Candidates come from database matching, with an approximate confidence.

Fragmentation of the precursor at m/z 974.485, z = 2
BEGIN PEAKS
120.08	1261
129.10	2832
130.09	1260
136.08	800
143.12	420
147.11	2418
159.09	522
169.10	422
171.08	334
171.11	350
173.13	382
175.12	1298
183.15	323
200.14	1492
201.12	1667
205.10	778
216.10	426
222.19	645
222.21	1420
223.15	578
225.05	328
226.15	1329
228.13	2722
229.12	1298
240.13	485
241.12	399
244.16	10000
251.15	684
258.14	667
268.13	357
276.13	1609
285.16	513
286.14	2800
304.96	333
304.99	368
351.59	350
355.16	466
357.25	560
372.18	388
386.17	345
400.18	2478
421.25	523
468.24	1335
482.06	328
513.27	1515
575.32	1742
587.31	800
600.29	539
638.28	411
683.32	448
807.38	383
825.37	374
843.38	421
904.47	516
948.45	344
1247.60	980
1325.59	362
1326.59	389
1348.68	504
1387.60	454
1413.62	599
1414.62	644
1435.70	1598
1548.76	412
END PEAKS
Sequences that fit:
1. DGLNLSTSQQESISMIPK: 99%
Share of listed intensity explained: 64%; Cleavages seen: 10 of 17
Peak annotations:
BEGIN PEAKS
120.08	1261 <?>
129.10	2832 <y1-H2O>
130.09	1260 <y1-NH3>
136.08	800 <?>
143.12	420 <int. GL-CO>
147.11	2418 <y1>
159.09	522 <?>
169.10	422 <?>
171.08	334 <?>
171.11	350 <int. GL>
173.13	382 <int. LS-CO>
175.12	1298 <?>
183.15	323 <?>
200.14	1492 <int. LN-CO>
201.12	1667 <int. LS>
205.10	778 <?>
216.10	426 <int. SQ>
222.19	645 <?>
222.21	1420 <?>
223.15	578 <?>
225.05	328 <?>
226.15	1329 <y2-H2O>
228.13	2722 <int. LN>
229.12	1298 <?>
240.13	485 <?>
241.12	399 <?>
244.16	10000 <y2>
251.15	684 <?>
258.14	667 <a3>
268.13	357 <b3-H2O>
276.13	1609 <?>
285.16	513 <int. GLN>
286.14	2800 <b3>
304.96	333 <?>
304.99	368 <?>
351.59	350 <?>
355.16	466 <?>
357.25	560 <y3>
372.18	388 <?>
386.17	345 <int. QQE>
400.18	2478 <b4>
421.25	523 <?>
468.24	1335 <?>
482.06	328 <?>
513.27	1515 <b5>
575.32	1742 <y5>
587.31	800 <?>
600.29	539 <b6>
638.28	411 <?>
683.32	448 <?>
807.38	383 <?>
825.37	374 <?>
843.38	421 <?>
904.47	516 <y8>
948.45	344 <?>
1247.60	980 <y11>
1325.59	362 <?>
1326.59	389 <?>
1348.68	504 <y12>
1387.60	454 <?>
1413.62	599 <?>
1414.62	644 <?>
1435.70	1598 <y13>
1548.76	412 <y14>
END PEAKS

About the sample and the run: Sample source (organism): Mus musculus. Sample conditions: material: male germ cells; fraction: fraction 2. Digestion protease: trypsin. The instrument in this experiment was Q Exactive HF; ions were fragmented by HCD.